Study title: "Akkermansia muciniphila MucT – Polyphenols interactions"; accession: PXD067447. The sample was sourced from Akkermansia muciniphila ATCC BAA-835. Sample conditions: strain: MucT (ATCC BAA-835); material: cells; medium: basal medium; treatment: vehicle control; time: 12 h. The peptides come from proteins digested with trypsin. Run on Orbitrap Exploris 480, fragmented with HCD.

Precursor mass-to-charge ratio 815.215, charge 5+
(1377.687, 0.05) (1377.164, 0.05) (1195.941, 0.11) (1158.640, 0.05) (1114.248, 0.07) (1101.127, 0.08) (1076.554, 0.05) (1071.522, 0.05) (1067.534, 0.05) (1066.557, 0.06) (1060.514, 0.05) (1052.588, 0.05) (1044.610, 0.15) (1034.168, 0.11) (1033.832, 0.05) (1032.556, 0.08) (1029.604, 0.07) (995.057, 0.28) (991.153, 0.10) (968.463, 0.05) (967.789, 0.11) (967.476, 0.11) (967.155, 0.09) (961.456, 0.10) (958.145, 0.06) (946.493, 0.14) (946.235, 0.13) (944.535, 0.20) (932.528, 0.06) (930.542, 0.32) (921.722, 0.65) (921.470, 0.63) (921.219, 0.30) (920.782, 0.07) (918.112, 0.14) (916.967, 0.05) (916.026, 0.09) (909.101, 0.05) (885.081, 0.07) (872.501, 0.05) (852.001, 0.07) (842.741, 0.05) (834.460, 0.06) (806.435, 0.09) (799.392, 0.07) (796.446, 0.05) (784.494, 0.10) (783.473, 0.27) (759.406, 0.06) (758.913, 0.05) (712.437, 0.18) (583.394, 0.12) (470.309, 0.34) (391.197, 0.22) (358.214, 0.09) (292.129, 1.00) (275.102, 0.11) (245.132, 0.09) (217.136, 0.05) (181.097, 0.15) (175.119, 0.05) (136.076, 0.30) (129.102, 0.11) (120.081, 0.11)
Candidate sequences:
#1 YQVPGGMLSNFRTQLKEQGMEDKFEEVFAEIPVVR (90%)
PTMs: none | Formula: C182H283N47O55S2 | Theoretical neutral mass: 4071.0234 Da | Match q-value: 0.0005 | Species: Akkermansia muciniphila | Neutral mass: 4071.039 Da
Peaks accounted for: y1 (175.119), y4 (470.309), y5 (583.394), y6 (712.437), y7 (783.473), y8 (930.542), y9 (1029.604), y10 (1158.640), b2 (292.129), b3 (391.197), b2-NH3 (275.102), imm F (120.081), imm Y (136.076)